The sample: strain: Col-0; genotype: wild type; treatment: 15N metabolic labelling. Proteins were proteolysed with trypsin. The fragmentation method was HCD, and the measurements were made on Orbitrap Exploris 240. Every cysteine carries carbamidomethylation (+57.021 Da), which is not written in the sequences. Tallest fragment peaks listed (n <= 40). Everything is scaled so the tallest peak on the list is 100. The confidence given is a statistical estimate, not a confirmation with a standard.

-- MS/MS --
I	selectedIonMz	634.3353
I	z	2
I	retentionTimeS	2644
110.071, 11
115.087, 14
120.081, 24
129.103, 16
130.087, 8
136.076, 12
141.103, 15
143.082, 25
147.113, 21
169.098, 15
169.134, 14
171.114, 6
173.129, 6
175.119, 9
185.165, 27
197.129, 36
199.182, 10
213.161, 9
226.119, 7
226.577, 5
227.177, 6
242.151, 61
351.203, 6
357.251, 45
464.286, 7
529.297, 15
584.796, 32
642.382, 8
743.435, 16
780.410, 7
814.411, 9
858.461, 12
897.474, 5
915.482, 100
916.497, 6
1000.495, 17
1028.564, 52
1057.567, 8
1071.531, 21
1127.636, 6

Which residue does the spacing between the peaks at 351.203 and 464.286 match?
The peaks are 113.083 apart, matching leucine or isoleucine (L/I) with residue mass 113.084.

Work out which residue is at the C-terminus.
Lysine, K.

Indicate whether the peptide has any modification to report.
None to report.

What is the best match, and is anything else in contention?
VPAGYCGVLGFK (prob. 0.99)

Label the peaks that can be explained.
- 147.113: y1
- 351.203: y3
- 464.286: y4
- 780.410: y7
- 1000.495: y9
- 1071.531: y10
- 584.796: y11(2+)
- 197.129: b2
- 129.103: y1-H2O
- 130.087: y1-NH3
- 169.134: a2
- 226.119: internal-PAG
- 120.081: Imm-F
- 136.076: Imm-Y

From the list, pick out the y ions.
y1, y3, y4, y7, y9, y10 and y11.

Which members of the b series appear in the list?
b2.

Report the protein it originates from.
Outer envelope protein 64, chloroplastic (OEP64, Q9LVH5), residues 170 to 181 (not unique: other genes encoding it, 2).

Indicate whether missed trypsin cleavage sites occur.
Missed sites: 0.